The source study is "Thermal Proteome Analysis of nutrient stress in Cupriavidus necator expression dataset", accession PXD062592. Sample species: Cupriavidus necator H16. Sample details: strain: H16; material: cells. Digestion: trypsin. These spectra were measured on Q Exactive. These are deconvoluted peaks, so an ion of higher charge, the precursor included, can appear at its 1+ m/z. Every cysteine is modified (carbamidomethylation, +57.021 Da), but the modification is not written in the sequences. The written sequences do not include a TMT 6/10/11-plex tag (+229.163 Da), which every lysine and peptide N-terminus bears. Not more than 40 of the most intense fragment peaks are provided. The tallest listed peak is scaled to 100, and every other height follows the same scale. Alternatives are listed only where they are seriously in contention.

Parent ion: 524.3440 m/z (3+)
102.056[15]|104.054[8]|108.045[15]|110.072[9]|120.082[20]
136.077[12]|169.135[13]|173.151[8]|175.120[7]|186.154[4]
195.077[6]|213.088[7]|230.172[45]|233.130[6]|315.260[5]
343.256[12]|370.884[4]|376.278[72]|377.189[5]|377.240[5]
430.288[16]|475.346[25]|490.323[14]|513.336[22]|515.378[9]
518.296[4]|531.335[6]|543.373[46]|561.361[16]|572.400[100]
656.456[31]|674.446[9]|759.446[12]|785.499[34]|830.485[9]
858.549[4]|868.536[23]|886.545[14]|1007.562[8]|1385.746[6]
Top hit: LSLIETLPVK (99%)
Precursor mass error: -0.6 ppm | Matched intensity: 66% | Bond coverage: 9 of 9 | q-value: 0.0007 | Taxon: Cupriavidus necator | Residues whose order the peaks leave open: none
Fragment matches:
y1+: 376.28
y2+: 475.35
y3+: 572.40
b1+: 343.26
b2+: 430.29
b3+: 543.37
b4+: 656.46
b5+: 785.50
b6+: 886.55
b6-H2O+: 868.54
a1+: 315.26
a3+: 515.38
a6+: 858.55
immonium E: 102.06
intact tag: 230.17